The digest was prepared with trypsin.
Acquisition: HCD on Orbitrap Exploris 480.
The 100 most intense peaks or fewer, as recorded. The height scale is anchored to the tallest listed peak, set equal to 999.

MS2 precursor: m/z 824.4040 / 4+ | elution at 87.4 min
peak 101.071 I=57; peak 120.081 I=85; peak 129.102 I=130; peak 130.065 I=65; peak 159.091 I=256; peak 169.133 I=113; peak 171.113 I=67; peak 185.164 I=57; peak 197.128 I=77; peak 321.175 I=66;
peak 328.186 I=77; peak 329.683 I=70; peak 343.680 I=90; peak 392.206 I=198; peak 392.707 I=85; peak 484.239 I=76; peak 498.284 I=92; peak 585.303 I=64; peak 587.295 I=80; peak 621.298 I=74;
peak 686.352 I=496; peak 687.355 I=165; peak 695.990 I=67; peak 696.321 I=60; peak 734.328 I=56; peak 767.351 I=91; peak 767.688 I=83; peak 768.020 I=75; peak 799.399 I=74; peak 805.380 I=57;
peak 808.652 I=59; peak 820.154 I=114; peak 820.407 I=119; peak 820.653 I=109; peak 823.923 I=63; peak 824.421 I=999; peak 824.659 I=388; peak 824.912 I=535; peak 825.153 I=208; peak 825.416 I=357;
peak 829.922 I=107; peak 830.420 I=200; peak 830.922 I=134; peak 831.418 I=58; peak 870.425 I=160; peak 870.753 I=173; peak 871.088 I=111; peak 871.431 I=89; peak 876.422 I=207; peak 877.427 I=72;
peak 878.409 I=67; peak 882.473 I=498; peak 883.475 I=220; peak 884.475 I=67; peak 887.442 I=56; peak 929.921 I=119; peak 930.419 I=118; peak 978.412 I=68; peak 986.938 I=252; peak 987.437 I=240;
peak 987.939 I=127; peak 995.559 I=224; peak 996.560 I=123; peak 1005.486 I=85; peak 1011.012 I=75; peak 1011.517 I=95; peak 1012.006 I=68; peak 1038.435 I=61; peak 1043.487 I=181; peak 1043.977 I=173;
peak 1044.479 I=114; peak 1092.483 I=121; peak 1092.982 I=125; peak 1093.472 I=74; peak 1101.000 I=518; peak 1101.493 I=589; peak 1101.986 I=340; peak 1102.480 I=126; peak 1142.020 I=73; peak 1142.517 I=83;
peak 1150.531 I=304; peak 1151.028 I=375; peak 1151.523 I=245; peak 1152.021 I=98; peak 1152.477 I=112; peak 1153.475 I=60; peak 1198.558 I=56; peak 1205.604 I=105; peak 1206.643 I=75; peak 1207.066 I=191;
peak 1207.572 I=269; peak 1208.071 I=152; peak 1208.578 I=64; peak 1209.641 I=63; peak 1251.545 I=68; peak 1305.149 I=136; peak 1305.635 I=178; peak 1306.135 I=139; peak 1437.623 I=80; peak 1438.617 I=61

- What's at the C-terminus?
  Lysine (K).

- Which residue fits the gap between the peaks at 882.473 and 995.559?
  Subtraction gives 113.086, which matches the residue mass of leucine or isoleucine (L/I) (113.084).

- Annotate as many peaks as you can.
  321.175  y3 +SSK
484.239  y4 +Y
621.298  y5 +H
878.409  y7 +EQ
1038.435  y8 +C(+57.02)
1152.477  y9 +N
1251.545  y10 +V
1437.623  y11 +W
929.921  y15(2+)
986.938  y16(2+) +N
1043.487  y17(2+) +L
695.990  y17(3+)
1101.000  y18(2+) +D
734.328  y18(3+)
1150.531  y19(2+) +V
767.351  y19(3+)
1207.066  y20(2+) +L
1305.149  y22(2+) +PV
870.425  y22(3+)
587.295  b5
686.352  b6 +V
882.473  b8 +PV
995.559  b9 +L
1209.641  b11 +VD
129.102  y1-H2O
978.412  y16-NH3(2+)
1092.483  y18-NH3(2+)
1142.020  y19-NH3(2+)
1198.558  y20-NH3(2+)
171.113  a2
820.154  p-NH3(4+)
169.133  internal VP-CO
197.128  internal VP
328.186  internal LVD
585.303  internal PLM(+15.99)QV
101.071  Imm-Q
159.091  Imm-W
687.355  b6+i
696.321  y17(3+)+i
767.688  y19(3+)+i
768.020  y19(3+)+2i
820.407  p-NH3(4+)+i
820.653  p-NH3(4+)+2i
870.753  y22(3+)+i
871.088  y22(3+)+2i
883.475  b8+i
884.475  b8+2i
930.419  y15(2+)+i
987.437  y16(2+)+i
987.939  y16(2+)+2i
996.560  b9+i
1092.982  y18-NH3(2+)+i
1101.493  y18(2+)+i
1101.986  y18(2+)+2i
1102.480  y18(2+)+3i
1142.517  y19-NH3(2+)+i
1151.028  y19(2+)+i
1151.523  y19(2+)+2i
1152.021  y19(2+)+3i
1153.475  y9+i
1207.572  y20(2+)+i
1208.071  y20(2+)+2i
1208.578  y20(2+)+3i
1438.617  y11+i

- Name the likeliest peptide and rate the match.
  TPLM(+15.99)QVPVLVDLNGNHLWVNC(+57.02)EQHYSSK
P(correct): 0.90
Other candidates: PTLM(+15.99)QVPVLVDLNGNHLWVNC(+57.02)EQHYSSK, probability 0.05
The peaks leave doubt about the order of one residue pair.